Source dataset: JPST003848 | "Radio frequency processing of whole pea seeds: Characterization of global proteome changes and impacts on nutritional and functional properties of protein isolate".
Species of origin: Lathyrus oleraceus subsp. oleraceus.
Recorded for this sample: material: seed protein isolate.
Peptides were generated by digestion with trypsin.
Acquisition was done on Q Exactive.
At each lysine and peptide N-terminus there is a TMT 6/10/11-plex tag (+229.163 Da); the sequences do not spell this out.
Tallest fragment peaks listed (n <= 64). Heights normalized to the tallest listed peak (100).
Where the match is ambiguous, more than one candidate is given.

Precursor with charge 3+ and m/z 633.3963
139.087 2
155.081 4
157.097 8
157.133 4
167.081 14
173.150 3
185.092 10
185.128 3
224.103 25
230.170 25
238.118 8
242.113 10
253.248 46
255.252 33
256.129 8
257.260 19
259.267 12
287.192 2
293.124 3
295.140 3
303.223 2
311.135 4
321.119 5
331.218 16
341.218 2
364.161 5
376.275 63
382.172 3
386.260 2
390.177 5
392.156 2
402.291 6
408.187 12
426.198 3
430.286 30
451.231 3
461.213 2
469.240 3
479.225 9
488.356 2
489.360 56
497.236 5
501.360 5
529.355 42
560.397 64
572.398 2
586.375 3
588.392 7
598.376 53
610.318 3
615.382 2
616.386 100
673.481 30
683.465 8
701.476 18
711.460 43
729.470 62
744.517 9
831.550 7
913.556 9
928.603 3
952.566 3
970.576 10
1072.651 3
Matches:
1) TVVSIPSGPSALAIK (prob. 0.99)
Modifications: only the fixed ones
Formula: C81[13C]8H154N18[15N]2O24
Error: +0.9 ppm
Cleavages seen: 14 of 14
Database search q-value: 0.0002
Observed mass: 1897.167 Da
Stretches of unproven order: none
What each peak is:
155.081  int. GP
157.097  int. PS-CO
157.133  int. AL-CO
167.081  int. PS-H2O
185.092  int. PS
185.128  int. AL
224.103  int. PSG-H2O
230.170  whole tag
238.118  int. PSA-H2O
242.113  int. PSG
256.129  int. PSA
303.223  a1
331.218  b1
376.275  y1
402.291  a2
426.198  int. PSGPS
430.286  b2
489.360  y2
497.236  int. PSGPSA
501.360  a3
529.355  b3
560.397  y3
588.392  a4
598.376  b4-H2O
616.386  b4
673.481  y4
701.476  a5
711.460  b5-H2O
729.470  b5
744.517  y5
831.550  y6
913.556  b7
928.603  y7
952.566  b8-H2O
970.576  b8
1072.651  y9